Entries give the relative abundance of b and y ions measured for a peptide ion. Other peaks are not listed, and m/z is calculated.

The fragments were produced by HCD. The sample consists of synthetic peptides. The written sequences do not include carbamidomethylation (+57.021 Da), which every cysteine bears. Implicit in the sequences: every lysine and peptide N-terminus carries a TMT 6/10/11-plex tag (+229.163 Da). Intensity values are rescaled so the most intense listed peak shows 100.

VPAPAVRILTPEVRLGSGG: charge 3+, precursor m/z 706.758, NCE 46
• 133.0608[11] "y2"
• 220.0928[10] "y3"
• 277.1143[3] "y4"
• 329.2386[100] "b1"
• 390.1983[5] "y5"
• 426.2914[5] "b2"
• 460.7976[11] "b7 2+"
• 497.3285[57] "b3"
• 546.2994[9] "y6"
• 573.8817[6] "b9 2+"
• 594.3813[3] "b4"
• 624.4055[14] "b10 2+"
• 645.3679[70] "y7"
• 665.4184[31] "b5"
• 727.4279[3] "y14 2+"
• 737.4532[16] "b12 2+"
• 764.4868[6] "b6"
• 774.4105[7] "y8"
• 811.4728[9] "y16 2+"
• 846.9914[4] "y17 2+"
• 871.4632[40] "y9"
• 895.5178[31] "y18 2+"
• 920.5879[5] "b7"
• 972.5109[18] "y10"
• 1085.5950[26] "y11"
• 1198.6790[17] "y12"

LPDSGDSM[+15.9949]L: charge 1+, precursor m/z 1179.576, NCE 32
• 279.1373[2] "y2"
• 343.2543[100] "b1"
• 440.3070[3] "b2"
• 555.3340[66] "b3"
• 625.2498[3] "y6"
• 642.3660[10] "b4"
• 699.3875[6] "b5"
• 814.4144[60] "b6"
• 837.3295[31] "y8"
• 901.4465[16] "b7"
• 1048.4818[5] "b8"

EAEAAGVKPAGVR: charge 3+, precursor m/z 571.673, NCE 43
• 175.1190[100] "y1"
• 274.1874[4] "y2"
• 359.2128[47] "b1"
• 428.7820[12] "y6 2+"
• 430.2499[29] "b2"
• 478.3161[9] "y7 2+"
• 499.2987[66] "y5"
• 506.8269[16] "y8 2+"
• 542.3455[11] "y9 2+"
• 559.2925[66] "b3"
• 577.8640[20] "y10 2+"
• 607.8609[93] "b8 2+"
• 630.3297[54] "b4"
• 642.3853[16] "y11 2+"
• 677.9039[41] "y12 2+"
• 691.9058[15] "b10 2+"
• 701.3668[28] "b5"
• 720.4166[22] "b11 2+"
• 758.3882[50] "b6"
• 856.5566[17] "y6"
• 857.4566[22] "b7"
• 1012.6465[17] "y8"
• 1083.6836[12] "y9"
• 1154.7207[11] "y10"

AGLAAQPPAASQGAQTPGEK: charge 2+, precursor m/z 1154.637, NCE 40
• 301.2073[15] "b1"
• 358.2288[24] "b2"
• 376.2757[26] "y1"
• 471.3128[49] "b3"
• 505.3183[6] "y2"
• 542.3500[73] "b4"
• 562.3398[5] "y3"
• 613.3871[65] "b5"
• 659.3926[100] "y4"
• 741.4457[76] "b6"
• 760.4402[23] "y5"
• 784.4175[12] "y14 2+"
• 838.4984[2] "b7"
• 888.4988[7] "y6"
• 959.5359[5] "y7"
• 1006.5883[3] "b9"
• 1016.5574[13] "y8"
• 1077.6254[4] "b10"
• 1144.6160[4] "y9"
• 1231.6479[7] "y10"
• 1292.7161[1] "b12"
• 1302.6851[4] "y11"
• 1349.7374[1] "b13"
• 1373.7222[3] "y12"
• 1420.7745[1] "b14"
• 1470.7750[7] "y13"
• 1548.8331[1] "b15"
• 1567.8278[15] "y14"

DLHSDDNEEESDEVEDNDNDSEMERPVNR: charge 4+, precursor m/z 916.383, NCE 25
• 175.1190[3] "y1"
• 298.1737[6] "b3 2+"
• 321.1957[3] "y5 2+"
• 341.6897[3] "b4 2+"
• 345.1971[10] "b1"
• 399.2032[16] "b5 2+"
• 456.7166[29] "b6 2+"
• 458.2812[6] "b2"
• 485.2831[3] "y4"
• 513.7381[35] "b7 2+"
• 559.2746[16] "y9 2+"
• 578.2594[77] "b8 2+"
• 595.3401[19] "b3"
• 642.7807[84] "b9 2+"
• 673.8095[23] "y11 2+"
• 707.3020[84] "b10 2+"
• 731.3230[10] "y12 2+"
• 750.8181[26] "b11 2+"
• 788.3444[35] "y13 2+"
• 808.3315[48] "b12 2+"
• 845.8579[39] "y14 2+"
• 872.8528[74] "b13 2+"
• 910.3792[100] "y15 2+"
• 922.3870[26] "b14 2+"
• 959.9134[65] "y16 2+"
• 986.9083[13] "b15 2+"
• 1024.4347[39] "y17 2+"
• 1026.4690[3] "b7"
• 1044.4218[6] "b16 2+"
• 1081.9482[48] "y18 2+"
• 1101.4432[3] "b17 2+"
• 1106.7784[3] "y28 3+"
• 1125.4642[87] "y19 2+"
• 1155.5116[6] "b8"
• 1189.9855[61] "y20 2+"
• 1254.5068[45] "y21 2+"
• 1273.4917[3] "b20 2+"
• 1284.5542[6] "b9"
• 1319.0281[10] "y22 2+"
• 1376.0496[10] "y23 2+"

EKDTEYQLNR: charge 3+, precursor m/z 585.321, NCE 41
• 175.1190[72] "y1"
• 289.1619[10] "y2"
• 358.7390[7] "b2 2+"
• 359.2128[19] "b1"
• 402.2459[11] "y3"
• 416.2525[87] "b3 2+"
• 466.7763[17] "b4 2+"
• 530.3045[11] "y4"
• 531.2976[100] "b5 2+"
• 612.8293[43] "b6 2+"
• 676.8585[38] "b7 2+"
• 693.3679[34] "y5"
• 698.3751[10] "y9 2+"
• 733.4006[5] "b8 2+"
• 790.4221[18] "b9 2+"
• 822.4105[8] "y6"
• 831.4976[3] "b3"
• 923.4581[41] "y7"
• 1038.4851[9] "y8"
• 1061.5879[5] "b5"
• 1224.6512[4] "b6"

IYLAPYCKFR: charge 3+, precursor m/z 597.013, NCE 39
• 175.1190[57] "y1"
• 322.1874[8] "y2"
• 340.2263[5] "y3 2+"
• 343.2543[84] "b1"
• 420.2416[6] "y4 2+"
• 501.7733[3] "y5 2+"
• 506.3176[92] "b2"
• 550.2996[65] "y6 2+"
• 585.8182[34] "y7 2+"
• 619.4017[100] "b3"
• 642.3602[27] "y8 2+"
• 679.4453[3] "y3"
• 690.4388[96] "b4"
• 723.8919[73] "y9 2+"
• 734.4254[12] "b8 2+"
• 807.9595[14] "b9 2+"
• 839.4759[7] "y4"
• 950.5549[5] "b6"
• 1002.5392[6] "y5"
• 1099.5920[45] "y6"
• 1110.5856[2] "b7"
• 1170.6292[17] "y7"
• 1283.7131[7] "y8"
• 1446.7765[4] "y9"

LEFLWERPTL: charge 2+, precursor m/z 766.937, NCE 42
• 132.1019[2] "y1"
• 233.1496[27] "y2"
• 330.2024[50] "y3"
• 343.2543[60] "b1"
• 472.2969[100] "b2"
• 486.3035[32] "y4"
• 602.3398[18] "b7 2+"
• 615.3461[7] "y5"
• 619.3653[88] "b3"
• 701.3900[3] "b9 2+"
• 732.4493[78] "b4"
• 801.4254[14] "y6"
• 914.5094[7] "y7"
• 918.5287[20] "b5"
• 1047.5713[16] "b6"
• 1061.5779[17] "y8"
• 1190.6205[16] "y9"